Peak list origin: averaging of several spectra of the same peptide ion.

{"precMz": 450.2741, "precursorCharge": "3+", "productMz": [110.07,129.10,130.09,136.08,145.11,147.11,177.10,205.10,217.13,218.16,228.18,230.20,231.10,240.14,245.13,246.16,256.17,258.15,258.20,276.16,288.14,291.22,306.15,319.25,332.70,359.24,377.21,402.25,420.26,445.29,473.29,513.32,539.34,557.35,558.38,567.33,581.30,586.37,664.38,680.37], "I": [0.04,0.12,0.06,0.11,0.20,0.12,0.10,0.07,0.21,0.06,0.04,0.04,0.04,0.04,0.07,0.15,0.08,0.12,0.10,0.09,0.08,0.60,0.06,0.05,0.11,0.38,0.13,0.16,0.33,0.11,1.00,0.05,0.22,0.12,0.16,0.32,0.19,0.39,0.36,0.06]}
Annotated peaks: [(291.22, "y1"), (420.26, "y2"), (567.33, "y3"), (664.38, "y4"), (332.70, "y4 2+"), (246.16, "b1"), (359.24, "b2"), (473.29, "b3"), (586.37, "b4"), (402.25, "y2-H2O"), (218.16, "a1"), (445.29, "a3"), (558.38, "a4"), (217.13, "internal PF-CO"), (245.13, "internal PF"), (145.11, "tag ion")]
Leading candidate: (itraq4)-TINLVPFEK(itraq4) [99%]
Mods: an iTRAQ 4-plex tag on the N-terminus and an iTRAQ 4-plex tag on K9; Bonds covered: 8 of 8

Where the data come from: The biological material was derived from Plasmodium falciparum. Precursor fragmentation: HCD.